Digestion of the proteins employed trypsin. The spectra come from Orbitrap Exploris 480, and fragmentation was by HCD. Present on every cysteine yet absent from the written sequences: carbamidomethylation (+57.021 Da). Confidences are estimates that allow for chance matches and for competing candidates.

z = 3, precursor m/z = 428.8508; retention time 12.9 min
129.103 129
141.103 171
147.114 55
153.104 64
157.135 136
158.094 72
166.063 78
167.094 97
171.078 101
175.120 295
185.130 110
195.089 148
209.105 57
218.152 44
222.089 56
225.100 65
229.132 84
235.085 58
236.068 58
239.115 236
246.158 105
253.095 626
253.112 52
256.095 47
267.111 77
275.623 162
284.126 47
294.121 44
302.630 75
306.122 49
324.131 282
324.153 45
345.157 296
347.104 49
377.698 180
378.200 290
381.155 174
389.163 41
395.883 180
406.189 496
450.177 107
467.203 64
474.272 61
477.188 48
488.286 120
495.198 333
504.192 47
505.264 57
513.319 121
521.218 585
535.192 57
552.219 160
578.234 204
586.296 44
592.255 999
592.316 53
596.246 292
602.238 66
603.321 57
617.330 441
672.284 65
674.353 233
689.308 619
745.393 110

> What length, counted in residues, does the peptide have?
It has 12 residues.

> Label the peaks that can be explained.
175.12,y1
246.16,y2
406.19,y3
521.22,y4
592.26,y5
689.31,y6
345.16,y6++
253.10,b2
324.13,b3
381.16,b4
495.20,b5
596.25,b6
158.09,y1-NH3
229.13,y2-NH3
389.16,y3-NH3
504.19,y4-NH3
672.28,y6-NH3
235.09,b2-H2O
306.12,b3-H2O
477.19,b5-H2O
578.23,b6-H2O
225.10,a2
467.20,a5
209.11,internal-HA
284.13,internal-PAD
347.10,internal-ADC

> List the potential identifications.
DHAGNTPADCAR
Assignment confidence: 99%

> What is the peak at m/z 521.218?
Peak at m/z 521.218, assigned y4: the last 4 residues (DCAR), charge 1+.

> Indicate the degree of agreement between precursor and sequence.
The theoretical m/z is 428.8510, which gives an error of -0.6 ppm.